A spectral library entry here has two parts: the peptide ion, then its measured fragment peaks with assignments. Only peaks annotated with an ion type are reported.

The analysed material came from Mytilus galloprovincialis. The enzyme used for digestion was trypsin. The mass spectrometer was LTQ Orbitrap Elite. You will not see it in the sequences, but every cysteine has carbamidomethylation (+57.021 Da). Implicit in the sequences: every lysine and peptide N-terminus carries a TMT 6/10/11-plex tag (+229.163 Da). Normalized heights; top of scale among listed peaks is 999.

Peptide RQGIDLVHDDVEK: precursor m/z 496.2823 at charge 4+
> 1011.6147,80 (b7)
> 983.6221,54 (a7)
> 971.5014,33 (y6)
> 912.5446,270 (b6)
> 895.5224,38 (b6-NH3)
> 834.4399,167 (y5)
> 816.4364,23 (y5-H2O)
> 799.4615,398 (b5)
> 782.4345,97 (b5-NH3)
> 719.4144,135 (y4)
> 689.8635,20 (b10(2+))
> 604.3867,180 (y3)
> 554.3250,69 (b3-NH3)
> 505.3183,525 (y2)
> 487.3074,61 (y2-H2O)
> 456.7772,26 (b6(2+))
> 376.2754,277 (y1)
> 368.1197,89 (HDD internal)
> 253.0928,97 (HD internal)
> 231.0621,18 (DD internal)
> 230.1698,169 (tag ion)
> 110.0712,999 (imm H)
Chance of being right: 99%

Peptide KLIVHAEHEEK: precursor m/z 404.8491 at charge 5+
> 1249.8033,74 (b7)
> 1049.7191,61 (b5)
> 971.4955,25 (y6)
> 912.6584,182 (b4)
> 900.4542,43 (y5)
> 813.5922,199 (b3)
> 785.5983,63 (a3)
> 771.4176,24 (y4)
> 700.5087,36 (b2)
> 634.3594,200 (y3)
> 616.3497,40 (y3-H2O)
> 505.3159,260 (y2)
> 487.3062,97 (y2-H2O)
> 376.2744,420 (y1)
> 350.7585,60 (b2(2+))
> 338.1447,54 (HAE internal)
> 320.1340,52 (HAE-H2O internal)
> 294.2163,18 (b1(2+))
> 267.1078,50 (EH internal)
> 249.0970,26 (EH-H2O internal)
> 239.1125,29 (EH-CO internal)
> 230.1693,263 (tag ion)
> 209.1024,57 (HA internal)
> 181.1077,25 (HA-CO internal)
> 110.0708,999 (imm H)
> 102.0533,117 (imm E)
Chance of being right: 99%

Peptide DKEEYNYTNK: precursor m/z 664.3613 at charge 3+
> 1237.6382,378 (b6)
> 1031.5330,111 (y6)
> 960.5338,169 (b4)
> 868.4686,265 (y5)
> 831.4910,59 (b3)
> 754.4282,205 (y4)
> 591.3653,500 (y3)
> 490.3188,326 (y2)
> 376.2747,326 (y1)
> 345.1972,167 (b1)
> 230.1696,999 (tag ion)
> 136.0755,164 (imm Y)
Chance of being right: 99%

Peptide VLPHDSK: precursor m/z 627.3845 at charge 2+
> 925.5330,176 (y6)
> 812.4451,999 (y5)
> 715.3932,140 (y4)
> 578.3352,223 (y3)
> 463.3083,334 (y2)
> 414.3269,191 (a2)
> 329.2387,438 (b1)
> 301.2440,311 (a1)
> 230.1699,419 (tag ion)
Chance of being right: 95%

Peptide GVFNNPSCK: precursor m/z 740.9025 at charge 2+
> 1480.7957,629 (precursor)
> 1194.6110,39 (y8)
> 1105.5248,38 (b8)
> 1095.5437,171 (y7)
> 948.4761,131 (y6)
> 945.4927,34 (b7)
> 931.4523,35 (y6-NH3)
> 917.5018,31 (a7)
> 858.4596,31 (b6)
> 834.4313,233 (y5)
> 817.4026,76 (y5-NH3)
> 761.4139,508 (b5)
> 744.3873,48 (b5-NH3)
> 733.4184,263 (a5)
> 732.3846,49 (precursor-NH3(2+))
> 720.3890,999 (y4)
> 702.3837,58 (y4-H2O)
> 647.3706,486 (b4)
> 623.3374,142 (y3)
> 619.3743,94 (a4)
> 536.3061,203 (y2)
> 533.3278,291 (b3)
> 505.3329,133 (a3)
> 386.2597,427 (b2)
> 376.2749,184 (y1)
> 358.2648,445 (a2)
> 287.1911,455 (b1)
> 259.1961,85 (a1)
> 230.1698,791 (tag ion)
> 120.0806,29 (imm F)
Chance of being right: 99%